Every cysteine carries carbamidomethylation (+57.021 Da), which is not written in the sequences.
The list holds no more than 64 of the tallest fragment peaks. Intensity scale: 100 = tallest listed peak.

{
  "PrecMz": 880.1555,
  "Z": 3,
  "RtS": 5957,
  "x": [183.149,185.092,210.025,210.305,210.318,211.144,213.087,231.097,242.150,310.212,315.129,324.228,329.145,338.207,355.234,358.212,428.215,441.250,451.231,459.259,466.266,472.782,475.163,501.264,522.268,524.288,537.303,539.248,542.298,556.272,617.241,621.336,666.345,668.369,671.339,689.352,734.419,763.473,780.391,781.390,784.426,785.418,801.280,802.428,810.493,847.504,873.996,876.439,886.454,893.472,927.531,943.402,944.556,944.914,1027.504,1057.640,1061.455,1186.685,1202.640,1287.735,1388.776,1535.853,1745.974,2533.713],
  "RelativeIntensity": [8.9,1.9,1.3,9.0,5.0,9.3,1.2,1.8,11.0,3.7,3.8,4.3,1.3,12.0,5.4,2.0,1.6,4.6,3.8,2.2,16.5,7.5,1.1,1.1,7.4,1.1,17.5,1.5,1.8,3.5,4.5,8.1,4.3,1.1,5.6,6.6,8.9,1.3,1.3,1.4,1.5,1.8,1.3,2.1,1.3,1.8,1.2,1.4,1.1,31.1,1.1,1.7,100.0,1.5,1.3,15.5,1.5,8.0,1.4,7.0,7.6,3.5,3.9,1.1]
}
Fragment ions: 451.231 is y3 +FER; 522.268 is y4 +A; 621.336 is y5 +V; 734.419 is y6 +L; 847.504 is y7 +L; 944.556 is y8 +P; 472.782 is y8^2; 1057.640 is y9 +I; 1186.685 is y10 +E; 1287.735 is y11 +T; 1388.776 is y12 +T; 1535.853 is y13 +F; 1745.974 is y15 +PL; 338.207 is b3 +[Gln->pyro-Glu]-QLL; 466.266 is b4 +Q; 537.303 is b5 +A; 666.345 is b6 +E; 780.391 is b7 +N; 893.472 is b8 +L; 927.531 is y8-17; 876.439 is b8-17; 310.212 is a3; 183.149 is LP-28 internal; 211.144 is LP internal; 213.087 is TE-18 internal; 231.097 is TE internal; 242.150 is LQ internal; 315.129 is AEN internal; 324.228 is LPL internal; 329.145 is QAE internal; 355.234 is LLQ internal; 358.212 is PLF internal; 428.215 is AENL internal; 459.259 is PLFT internal; 689.352 is PLFTTE internal
Likeliest peptide: [Gln->pyro-Glu]-QLLQAENLPLFTTEIPLLVAFER
Est. probability: 99%
Not ruled out: n/a
Modified residues: cyclisation to pyroglutamate on the N-terminus
Formula: C124H196N28O35
Calculated monoisotopic mass: 2637.4418 Da
Precursor mass error: +1.1 ppm
Intensity explained: 84%
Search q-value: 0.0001
Source protein: Slr0929 protein (slr0929, Q55501)
Protein positions: 141-163
Protein's organism: Synechocystis sp.
Residues the ladder does not order: Q1-L3, P9-L10, F21-R23

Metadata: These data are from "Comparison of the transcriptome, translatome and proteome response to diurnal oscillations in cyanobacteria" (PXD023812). Taxonomy: Synechocystis sp. PCC 6803 substr. GT-I. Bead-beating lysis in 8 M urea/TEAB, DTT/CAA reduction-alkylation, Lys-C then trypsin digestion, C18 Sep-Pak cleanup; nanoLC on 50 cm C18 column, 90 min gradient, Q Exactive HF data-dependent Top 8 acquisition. The sample: strain: PCC 6803 substrain GT-I; material: cells; medium: BG-11; setting: turbidostat photobioreactor, artificial day-night light regime, 7% CO2. The proteins were cleaved with trypsin. Instrument and fragmentation method: Q Exactive HF, HCD.